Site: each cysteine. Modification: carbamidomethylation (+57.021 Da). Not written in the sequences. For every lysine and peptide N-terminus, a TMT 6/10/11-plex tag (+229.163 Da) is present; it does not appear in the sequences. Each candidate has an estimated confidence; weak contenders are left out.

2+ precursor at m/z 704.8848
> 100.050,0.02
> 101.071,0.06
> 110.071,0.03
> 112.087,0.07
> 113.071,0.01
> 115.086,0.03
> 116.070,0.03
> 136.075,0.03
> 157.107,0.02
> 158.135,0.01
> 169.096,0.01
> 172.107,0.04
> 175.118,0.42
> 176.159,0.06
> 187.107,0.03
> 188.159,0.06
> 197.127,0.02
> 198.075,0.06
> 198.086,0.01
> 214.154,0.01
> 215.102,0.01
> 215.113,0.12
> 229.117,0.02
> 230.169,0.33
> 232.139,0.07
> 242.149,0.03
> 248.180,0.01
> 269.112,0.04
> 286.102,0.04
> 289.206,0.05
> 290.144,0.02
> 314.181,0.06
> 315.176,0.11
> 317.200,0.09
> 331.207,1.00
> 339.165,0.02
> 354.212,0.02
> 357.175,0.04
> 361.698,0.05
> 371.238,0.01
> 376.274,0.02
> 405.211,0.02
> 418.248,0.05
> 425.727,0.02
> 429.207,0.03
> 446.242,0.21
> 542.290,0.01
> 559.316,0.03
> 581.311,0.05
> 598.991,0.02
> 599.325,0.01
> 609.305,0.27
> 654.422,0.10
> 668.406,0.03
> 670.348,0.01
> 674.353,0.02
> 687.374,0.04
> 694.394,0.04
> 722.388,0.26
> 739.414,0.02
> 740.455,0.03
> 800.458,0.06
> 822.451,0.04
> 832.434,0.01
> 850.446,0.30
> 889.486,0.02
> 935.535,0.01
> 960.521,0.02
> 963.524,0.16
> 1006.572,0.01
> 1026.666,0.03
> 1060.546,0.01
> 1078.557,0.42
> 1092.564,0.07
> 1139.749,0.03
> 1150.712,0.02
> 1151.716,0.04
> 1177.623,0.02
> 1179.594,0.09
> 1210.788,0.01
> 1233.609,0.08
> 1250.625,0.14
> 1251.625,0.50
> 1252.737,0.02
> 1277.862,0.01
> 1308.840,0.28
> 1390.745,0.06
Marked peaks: y1 175.118, y2 232.139, y5 559.316, y6 687.374, y7 800.458, y8 963.524, y9 1092.564, b1 317.200, b2 446.242, b3 609.305, b4 722.388, b5 850.446, b8 1177.623, y1-H2O 157.107, y2-NH3 215.113, y5-NH3 542.290, y6-NH3 670.348, b5-H2O 832.434, a1 289.206, a2 418.248, a3 581.311, a4 694.394, a5 822.451, int(YLQ) 405.211, Q immonium 101.071, R-NH3 immonium 112.087, Y immonium 136.075, whole tag 230.169
Candidates:
* SEYLQVDLGR 99%
Theoretical neutral mass: 1407.7561 Da
Precursor error: -0.7 ppm
Intensity explained: 42%
Bonds covered: 7 of 9
Protein match: F5/8 type C domain-containing protein (NEMVEDRAFT_v1g140069, A7T087)
Peptide ends: one end was not made by the enzyme
Stretches of unproven order: V6-L8

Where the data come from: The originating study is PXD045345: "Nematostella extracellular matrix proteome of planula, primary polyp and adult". organism=Nematostella vectensis. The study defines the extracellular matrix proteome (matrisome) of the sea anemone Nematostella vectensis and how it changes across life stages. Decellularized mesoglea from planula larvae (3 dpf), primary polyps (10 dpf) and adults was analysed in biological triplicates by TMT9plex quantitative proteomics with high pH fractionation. Sample details: material: decellularized mesoglea (extracellular matrix). Proteolytic enzyme: trypsin. Spectrometer: Q Exactive.